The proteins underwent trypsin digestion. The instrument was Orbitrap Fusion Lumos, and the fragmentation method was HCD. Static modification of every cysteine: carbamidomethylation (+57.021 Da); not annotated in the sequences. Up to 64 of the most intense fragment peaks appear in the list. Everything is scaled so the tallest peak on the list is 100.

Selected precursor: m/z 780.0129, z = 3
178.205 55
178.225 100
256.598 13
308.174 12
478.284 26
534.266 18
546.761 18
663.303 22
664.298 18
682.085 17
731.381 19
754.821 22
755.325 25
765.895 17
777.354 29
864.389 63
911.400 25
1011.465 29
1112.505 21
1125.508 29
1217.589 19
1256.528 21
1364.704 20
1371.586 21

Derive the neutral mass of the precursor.
With 1.00728 as the proton mass, (m/z − 1.00728) × 3 = 2337.017 Da.

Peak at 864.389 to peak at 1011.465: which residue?
Gap: 147.076 | Match: phenylalanine (F) | Residue mass: 147.068

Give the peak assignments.
mz,ion
534.266,y4
663.303,y5 +E
777.354,y6 +N
864.389,y7 +S
1011.465,y8 +F
1125.508,y9 +N
1256.528,y10 +M
1371.586,y11 +D
754.821,y12++ +H
911.400,y15++ +EAI
664.298,b10++
755.325,y12++ 13C

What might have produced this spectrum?
[Gln->pyro-Glu]-QYK[GG]EAIHDMNFSNEDMIR [confident, 99%]

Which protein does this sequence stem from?
Transcription elongation factor A protein-like 2 (TCEAL2, Q9H3H9), residues 152 to 169.

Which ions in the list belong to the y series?
y4, y5, y6, y7, y8, y9, y10, y11, y12 and y15.

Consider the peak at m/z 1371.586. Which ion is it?
Ion: y11. m/z: 1371.586. Corresponds to the last 11 residues (DMNFSNEDMIR), charge 1+.